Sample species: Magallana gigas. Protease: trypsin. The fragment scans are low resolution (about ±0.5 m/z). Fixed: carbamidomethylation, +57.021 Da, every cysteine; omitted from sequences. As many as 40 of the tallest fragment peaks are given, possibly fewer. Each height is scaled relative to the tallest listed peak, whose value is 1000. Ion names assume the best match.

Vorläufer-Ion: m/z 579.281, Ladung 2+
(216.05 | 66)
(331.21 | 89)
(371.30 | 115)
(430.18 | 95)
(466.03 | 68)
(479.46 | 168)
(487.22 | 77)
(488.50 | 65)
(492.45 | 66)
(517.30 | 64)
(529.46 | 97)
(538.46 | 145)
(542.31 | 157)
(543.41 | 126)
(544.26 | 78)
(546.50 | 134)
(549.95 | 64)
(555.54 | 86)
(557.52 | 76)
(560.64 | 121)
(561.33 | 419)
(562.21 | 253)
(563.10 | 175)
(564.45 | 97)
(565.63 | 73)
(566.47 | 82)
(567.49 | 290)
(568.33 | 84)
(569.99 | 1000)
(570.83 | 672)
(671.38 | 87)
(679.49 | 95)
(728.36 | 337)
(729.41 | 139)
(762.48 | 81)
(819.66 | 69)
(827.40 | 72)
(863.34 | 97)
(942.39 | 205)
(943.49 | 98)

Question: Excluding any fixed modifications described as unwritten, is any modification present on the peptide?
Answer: None to report.

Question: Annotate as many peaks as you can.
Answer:
  371.30 y3 +PVR
  542.31 y5 +GN
  671.38 y6 +E
  728.36 y7 +G
  827.40 y8 +V
  942.39 y9 +D
  216.05 b2 +SQ
  331.21 b3 +D
  430.18 b4 +V
  487.22 b5 +G
  569.99 precursor-H2O²⁺
  729.41 y7+i
  943.49 y9+i

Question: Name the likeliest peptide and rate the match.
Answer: SQDVGEGNPVR
Posterior probability: 99%

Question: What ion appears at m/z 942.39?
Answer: The peak at m/z 942.39 is assigned to y9, which represents the last 9 residues (DVGEGNPVR), charge 1+.

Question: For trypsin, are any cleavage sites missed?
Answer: Count: 0.

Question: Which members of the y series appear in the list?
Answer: y3, y5, y6, y7, y8 and y9.

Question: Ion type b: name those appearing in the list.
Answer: b2, b3, b4 and b5.